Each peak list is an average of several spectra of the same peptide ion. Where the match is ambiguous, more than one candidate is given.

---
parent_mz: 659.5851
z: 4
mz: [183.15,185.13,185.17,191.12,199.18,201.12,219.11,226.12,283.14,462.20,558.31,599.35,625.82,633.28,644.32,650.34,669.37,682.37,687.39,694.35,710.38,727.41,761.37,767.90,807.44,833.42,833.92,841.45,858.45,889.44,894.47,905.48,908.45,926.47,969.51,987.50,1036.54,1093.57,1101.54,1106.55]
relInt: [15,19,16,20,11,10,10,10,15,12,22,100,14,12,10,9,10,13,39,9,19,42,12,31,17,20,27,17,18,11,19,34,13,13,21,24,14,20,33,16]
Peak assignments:
283.14  internal PGQ
625.82  y11^2
633.28  y6
669.37  b6-H2O
682.37  y12^2
687.39  b6
761.37  y7
833.92  y15^2
841.45  b8
889.44  y16-NH3^2
908.45  y8
926.47  y17^2
969.51  b9
1036.54  y9
Possible peptides: {"KPQFVSPGQMGN[Deamidated]IVDKFKEGGNEK": "90%"}
PTMs: deamidation on N12 | Molecular formula: C116H183N31O37S | Monoisotopic mass: 2634.3112 Da | Protein's organism: Escherichia coli | Residues whose order the peaks leave open: K1-S6, M10-N12, V14-D15, E19-K24

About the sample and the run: In terms of species, the sample is from Escherichia coli. Peptide fragmentation: HCD.